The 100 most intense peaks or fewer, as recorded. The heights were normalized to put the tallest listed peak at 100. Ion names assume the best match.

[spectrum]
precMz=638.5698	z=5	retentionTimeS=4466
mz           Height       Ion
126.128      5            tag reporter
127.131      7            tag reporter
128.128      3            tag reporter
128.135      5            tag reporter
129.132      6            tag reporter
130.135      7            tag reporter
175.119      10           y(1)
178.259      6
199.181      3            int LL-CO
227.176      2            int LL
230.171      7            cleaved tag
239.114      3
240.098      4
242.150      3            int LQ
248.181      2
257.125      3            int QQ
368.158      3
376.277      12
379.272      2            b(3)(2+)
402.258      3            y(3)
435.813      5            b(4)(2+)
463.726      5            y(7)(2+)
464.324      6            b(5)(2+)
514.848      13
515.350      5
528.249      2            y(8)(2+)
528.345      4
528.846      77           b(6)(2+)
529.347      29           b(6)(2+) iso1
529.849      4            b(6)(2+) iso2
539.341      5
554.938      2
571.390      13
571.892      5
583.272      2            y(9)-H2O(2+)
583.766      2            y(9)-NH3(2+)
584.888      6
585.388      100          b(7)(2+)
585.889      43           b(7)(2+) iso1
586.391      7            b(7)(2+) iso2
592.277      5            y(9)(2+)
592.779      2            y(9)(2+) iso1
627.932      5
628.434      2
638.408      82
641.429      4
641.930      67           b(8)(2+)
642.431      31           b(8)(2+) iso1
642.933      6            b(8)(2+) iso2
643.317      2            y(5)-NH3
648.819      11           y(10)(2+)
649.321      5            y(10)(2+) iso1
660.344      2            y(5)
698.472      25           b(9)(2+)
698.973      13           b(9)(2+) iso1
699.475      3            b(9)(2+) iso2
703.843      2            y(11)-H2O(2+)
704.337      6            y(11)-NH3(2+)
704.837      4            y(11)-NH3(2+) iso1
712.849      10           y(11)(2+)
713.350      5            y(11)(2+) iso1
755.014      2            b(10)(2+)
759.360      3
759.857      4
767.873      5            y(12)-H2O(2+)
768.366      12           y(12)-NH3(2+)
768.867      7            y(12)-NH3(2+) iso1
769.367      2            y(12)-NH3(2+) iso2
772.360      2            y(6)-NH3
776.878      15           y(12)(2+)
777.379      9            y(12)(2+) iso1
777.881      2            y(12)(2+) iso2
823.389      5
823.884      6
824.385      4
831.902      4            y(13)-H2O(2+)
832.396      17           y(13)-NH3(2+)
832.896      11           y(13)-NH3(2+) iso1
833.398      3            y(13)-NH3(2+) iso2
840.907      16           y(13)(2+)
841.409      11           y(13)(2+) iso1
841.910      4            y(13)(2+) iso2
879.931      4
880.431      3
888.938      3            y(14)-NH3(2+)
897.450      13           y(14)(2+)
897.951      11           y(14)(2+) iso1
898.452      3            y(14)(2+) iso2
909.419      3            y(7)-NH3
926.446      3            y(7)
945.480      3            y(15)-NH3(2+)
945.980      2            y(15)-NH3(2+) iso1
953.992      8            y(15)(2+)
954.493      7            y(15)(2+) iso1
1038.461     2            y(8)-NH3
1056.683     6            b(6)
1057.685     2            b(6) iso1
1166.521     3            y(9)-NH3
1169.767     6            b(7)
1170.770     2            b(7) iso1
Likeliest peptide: [TMT6plex]-K[TMT6plex]GLLGELILLQQQIQEHEEEARR 0.99
Mods: a TMT 6/10/11-plex tag on the N-terminus and a TMT 6/10/11-plex tag on K1
Theoretical neutral mass: 3187.8083 Da
Matched intensity: 78%
Bonds covered: 17 of 22
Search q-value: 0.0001
Species: Cricetulus griseus
Precursor neutral mass: 3187.813 Da
Stretches of unproven order: K1-L3, H17-E18, A21-R22

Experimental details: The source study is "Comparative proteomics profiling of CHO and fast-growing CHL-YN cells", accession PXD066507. Sampled organism(s): Cricetulus griseus. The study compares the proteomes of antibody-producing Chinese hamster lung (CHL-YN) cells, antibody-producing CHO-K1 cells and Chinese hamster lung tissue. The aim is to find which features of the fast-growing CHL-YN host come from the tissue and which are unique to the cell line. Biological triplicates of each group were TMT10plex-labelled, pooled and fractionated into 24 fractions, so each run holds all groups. Experimental condition: tmt channels: CHO-K1-IgG cells, CHL-YN-IgG cells, lung tissue (triplicates); fraction: 24. The proteins had been digested by trypsin. Spectra were acquired by HCD fragmentation; the instrument was Orbitrap Fusion Lumos.